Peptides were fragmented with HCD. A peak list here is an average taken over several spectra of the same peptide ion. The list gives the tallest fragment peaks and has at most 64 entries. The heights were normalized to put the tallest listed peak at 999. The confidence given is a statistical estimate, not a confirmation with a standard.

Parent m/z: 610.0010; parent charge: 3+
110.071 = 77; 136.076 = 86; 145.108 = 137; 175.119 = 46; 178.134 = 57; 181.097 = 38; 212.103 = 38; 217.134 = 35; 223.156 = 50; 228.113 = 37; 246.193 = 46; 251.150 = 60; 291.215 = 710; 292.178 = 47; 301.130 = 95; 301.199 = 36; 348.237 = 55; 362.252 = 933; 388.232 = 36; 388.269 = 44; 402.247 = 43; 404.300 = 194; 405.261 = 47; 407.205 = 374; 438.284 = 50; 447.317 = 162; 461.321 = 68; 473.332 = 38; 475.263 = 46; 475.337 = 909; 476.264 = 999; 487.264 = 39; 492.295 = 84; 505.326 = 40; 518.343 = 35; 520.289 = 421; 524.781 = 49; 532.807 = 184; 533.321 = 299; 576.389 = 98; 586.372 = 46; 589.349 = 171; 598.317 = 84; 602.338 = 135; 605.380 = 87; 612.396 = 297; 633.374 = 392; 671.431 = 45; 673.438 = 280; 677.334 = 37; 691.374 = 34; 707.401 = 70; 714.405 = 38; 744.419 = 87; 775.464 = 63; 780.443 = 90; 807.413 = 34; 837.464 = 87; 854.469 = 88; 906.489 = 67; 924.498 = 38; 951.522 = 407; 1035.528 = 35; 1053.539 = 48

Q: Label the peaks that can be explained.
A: 291.215 [y1], 362.252 [y2], 475.337 [y3], 612.396 [y4], 775.464 [y5], 388.232 [y5++], 524.781 [y8++], 598.317 [y9++], 292.178 [b1], 407.205 [b2], 520.289 [b3], 633.374 [b4], 780.443 [b5], 837.464 [b6], 924.498 [b7], 1053.539 [b8], 677.334 [b10++], 487.264 [y7-H2O++], 906.489 [b7-H2O], 1035.528 [b8-H2O], 492.295 [a3], 605.380 [a4], 223.156 [int HL-CO], 251.150 [int HL], 301.130 [int YH], 110.071 [imm. H], 136.076 [imm. Y], 145.108 [intact tag]

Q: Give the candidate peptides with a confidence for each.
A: {"[+144.1021]-FDLLFGSEYHLAK[+144.1021]": "99%"}

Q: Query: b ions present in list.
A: b1, b2, b3, b4, b5, b6, b7, b8 and b10.

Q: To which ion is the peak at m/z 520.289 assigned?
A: Assignment for m/z 520.289: b3, i.e. the first 3 residues (FDL), charge 1+.